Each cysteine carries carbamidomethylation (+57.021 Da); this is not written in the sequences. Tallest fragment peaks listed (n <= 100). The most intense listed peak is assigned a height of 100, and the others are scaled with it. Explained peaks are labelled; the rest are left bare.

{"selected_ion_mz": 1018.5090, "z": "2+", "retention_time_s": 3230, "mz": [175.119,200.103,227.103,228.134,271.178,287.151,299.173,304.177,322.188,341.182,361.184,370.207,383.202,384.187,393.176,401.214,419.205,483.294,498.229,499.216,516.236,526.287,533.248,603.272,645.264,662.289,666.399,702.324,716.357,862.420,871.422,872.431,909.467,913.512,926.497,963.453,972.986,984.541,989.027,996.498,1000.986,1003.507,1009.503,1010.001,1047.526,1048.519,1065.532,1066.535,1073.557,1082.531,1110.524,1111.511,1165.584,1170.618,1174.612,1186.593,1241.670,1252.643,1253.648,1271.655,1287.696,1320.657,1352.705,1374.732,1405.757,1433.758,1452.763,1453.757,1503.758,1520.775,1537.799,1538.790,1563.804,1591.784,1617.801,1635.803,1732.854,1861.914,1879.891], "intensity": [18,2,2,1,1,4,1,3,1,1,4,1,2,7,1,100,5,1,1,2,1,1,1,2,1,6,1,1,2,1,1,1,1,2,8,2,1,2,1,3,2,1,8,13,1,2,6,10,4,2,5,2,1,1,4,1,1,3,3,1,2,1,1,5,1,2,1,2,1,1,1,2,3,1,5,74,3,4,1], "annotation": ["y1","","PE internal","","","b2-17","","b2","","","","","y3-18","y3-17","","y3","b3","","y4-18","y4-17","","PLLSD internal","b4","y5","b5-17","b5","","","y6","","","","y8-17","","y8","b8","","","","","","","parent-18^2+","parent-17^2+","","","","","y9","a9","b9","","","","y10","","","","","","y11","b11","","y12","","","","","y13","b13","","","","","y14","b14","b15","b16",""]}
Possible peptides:
#1 FRDNESLTFPLLSDPER	0.99
Mods: none
Calculated mass: 2035.0011 Da
Mass error: +1.2 ppm
Explained intensity: 79%
Backbone bonds with an ion: 14 of 16
Neutral mass: 2035.003 Da
Order not shown by the fragments: F1-R2, P10-L11

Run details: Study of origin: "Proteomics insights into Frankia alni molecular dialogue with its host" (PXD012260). Sample from Frankia alni ACN14a. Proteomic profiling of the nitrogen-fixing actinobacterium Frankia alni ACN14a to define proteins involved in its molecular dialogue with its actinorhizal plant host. Sample conditions: strain: ACN14a. Cleavage enzyme: trypsin. Measured on Q Exactive.